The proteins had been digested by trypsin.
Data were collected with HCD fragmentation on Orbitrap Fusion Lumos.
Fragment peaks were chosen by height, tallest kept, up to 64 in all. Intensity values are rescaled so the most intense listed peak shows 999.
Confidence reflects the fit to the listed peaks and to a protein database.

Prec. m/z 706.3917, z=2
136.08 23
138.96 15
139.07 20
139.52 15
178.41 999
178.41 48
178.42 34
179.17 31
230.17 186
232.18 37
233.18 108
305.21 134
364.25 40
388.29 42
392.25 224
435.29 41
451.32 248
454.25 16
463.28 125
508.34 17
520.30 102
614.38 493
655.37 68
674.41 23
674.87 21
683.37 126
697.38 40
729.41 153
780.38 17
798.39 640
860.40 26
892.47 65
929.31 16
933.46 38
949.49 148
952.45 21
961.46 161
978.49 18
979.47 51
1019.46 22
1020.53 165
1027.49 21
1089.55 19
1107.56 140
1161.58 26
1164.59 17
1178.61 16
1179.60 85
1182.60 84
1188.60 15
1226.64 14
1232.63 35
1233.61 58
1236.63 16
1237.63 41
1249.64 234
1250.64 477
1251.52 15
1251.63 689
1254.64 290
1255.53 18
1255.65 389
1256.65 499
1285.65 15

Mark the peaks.
imm(Y)	136.08
whole tag	305.21
a1	364.25
b1	392.25
a2	435.29
y1	451.32
b2	463.28
b3	520.30
y2	614.38
a4	655.37
b4	683.37
precursor-H2O^2	697.38
y3	729.41
b5-H2O	780.38
b5	798.39
y4	892.47
a6	933.46
y5	949.49
b6	961.46
y6	1020.53

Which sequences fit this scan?
- [TMTpro]-SAGYDYK[TMTpro] | 99%

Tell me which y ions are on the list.
y1, y2, y3, y4, y5 and y6.